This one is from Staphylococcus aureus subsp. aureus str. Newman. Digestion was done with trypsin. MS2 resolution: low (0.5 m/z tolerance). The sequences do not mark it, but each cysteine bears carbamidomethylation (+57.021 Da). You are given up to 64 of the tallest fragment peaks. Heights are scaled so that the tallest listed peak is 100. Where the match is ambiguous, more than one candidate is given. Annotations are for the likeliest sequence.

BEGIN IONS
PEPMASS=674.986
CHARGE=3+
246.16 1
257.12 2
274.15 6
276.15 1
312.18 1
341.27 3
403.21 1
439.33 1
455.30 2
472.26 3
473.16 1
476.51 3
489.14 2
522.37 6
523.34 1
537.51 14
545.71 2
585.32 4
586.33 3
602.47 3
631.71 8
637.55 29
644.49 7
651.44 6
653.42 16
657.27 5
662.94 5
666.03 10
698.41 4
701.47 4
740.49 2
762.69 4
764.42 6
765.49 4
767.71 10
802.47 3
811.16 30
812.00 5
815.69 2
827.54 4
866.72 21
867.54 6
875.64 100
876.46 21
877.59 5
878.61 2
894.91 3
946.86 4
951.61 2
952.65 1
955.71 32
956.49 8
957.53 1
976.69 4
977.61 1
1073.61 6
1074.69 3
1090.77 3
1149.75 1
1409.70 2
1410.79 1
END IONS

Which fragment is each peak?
{"y3 +PPK": 341.27, "y5 +FN": 602.47, "y6 +V": 701.47, "y8 +HL": 951.61, "y8^2+": 476.51, "y13^2+": 767.71, "y14^2+ +S": 811.16, "y15^2+ +E": 875.64, "y16^2+ +C": 955.71, "y16^3+": 637.55, "b2 +IC": 274.15, "b3 +E": 403.21, "y5-17": 585.32, "b4-18": 472.26, "y16-18^3+ or y16-17^3+": 631.71, "y15-18^2+ or y15-17^2+": 866.72, "y8 iso1": 952.65}

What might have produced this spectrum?
1. ICESCGTTYHLVFNPPK [0.99]